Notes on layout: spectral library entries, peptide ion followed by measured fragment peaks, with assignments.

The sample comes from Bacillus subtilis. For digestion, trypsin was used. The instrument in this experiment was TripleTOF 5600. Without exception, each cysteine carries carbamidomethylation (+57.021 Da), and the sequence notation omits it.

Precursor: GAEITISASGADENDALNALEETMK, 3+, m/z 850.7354
187.071 10 int(AD)
187.144 23 int(IT-CO)
197.129 13 int(IT-H2O)
200.140 13 int(LN-CO)
201.123 15 int(IS)
213.087 11
215.140 22 int(IT)
226.083 11 int(EN-H2O)
228.134 12 int(LN)
237.124 21
243.134 17 int(EI)
244.092 16 int(EN)
245.076 17 int(DE)
258.109 80 b3
278.153 22 y2
308.161 12
326.169 36
330.060 14
341.107 18
341.146 20
343.197 16 a4
371.192 21 b4
379.201 43 y3
428.037 18
437.205 17
454.230 76 b5-H2O
460.162 16
472.239 25 b5
508.249 47 y4
567.318 21 b6-H2O
637.288 55 y5
658.292 16
689.235 19
750.370 63 y6
821.408 48 y7
935.453 100 y8
1048.532 26 y9
1049.533 26 y9 13C
1119.567 49 y10
Match probability: 0.99